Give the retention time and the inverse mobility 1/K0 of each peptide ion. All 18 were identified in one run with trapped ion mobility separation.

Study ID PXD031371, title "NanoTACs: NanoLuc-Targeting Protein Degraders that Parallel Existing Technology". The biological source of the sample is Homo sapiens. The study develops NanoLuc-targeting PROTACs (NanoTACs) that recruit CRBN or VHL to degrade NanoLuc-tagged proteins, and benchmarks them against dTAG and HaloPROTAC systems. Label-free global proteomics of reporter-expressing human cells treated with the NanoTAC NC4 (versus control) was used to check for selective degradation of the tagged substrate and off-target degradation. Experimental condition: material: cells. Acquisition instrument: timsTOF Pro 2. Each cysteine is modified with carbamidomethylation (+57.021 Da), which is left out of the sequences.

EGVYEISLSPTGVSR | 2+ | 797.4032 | 81.5 min | 1.009
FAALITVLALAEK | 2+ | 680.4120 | 108.9 min | 1.009
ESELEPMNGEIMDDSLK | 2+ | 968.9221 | 86.3 min | 1.165
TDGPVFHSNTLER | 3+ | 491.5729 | 47.5 min | 0.754
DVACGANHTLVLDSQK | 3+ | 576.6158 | 51.7 min | 0.848
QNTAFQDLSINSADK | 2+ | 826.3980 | 69.1 min | 1.022
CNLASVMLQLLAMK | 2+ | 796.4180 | 116.1 min | 1.040
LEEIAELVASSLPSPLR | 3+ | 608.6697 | 110.1 min | 0.900
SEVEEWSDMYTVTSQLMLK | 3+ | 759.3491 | 109.0 min | 0.968
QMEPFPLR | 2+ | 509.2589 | 67.6 min | 0.806
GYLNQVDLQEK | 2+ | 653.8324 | 62.7 min | 0.923
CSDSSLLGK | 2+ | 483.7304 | 38.7 min | 0.812
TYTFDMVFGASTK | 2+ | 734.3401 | 91.9 min | 0.981
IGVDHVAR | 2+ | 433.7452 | 15.2 min | 0.772
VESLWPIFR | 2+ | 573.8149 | 98.9 min | 0.869
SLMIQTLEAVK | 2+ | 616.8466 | 85.5 min | 0.894
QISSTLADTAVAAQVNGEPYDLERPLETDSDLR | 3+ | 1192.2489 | 96.3 min | 1.092
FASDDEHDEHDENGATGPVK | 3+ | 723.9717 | 37.1 min | 0.856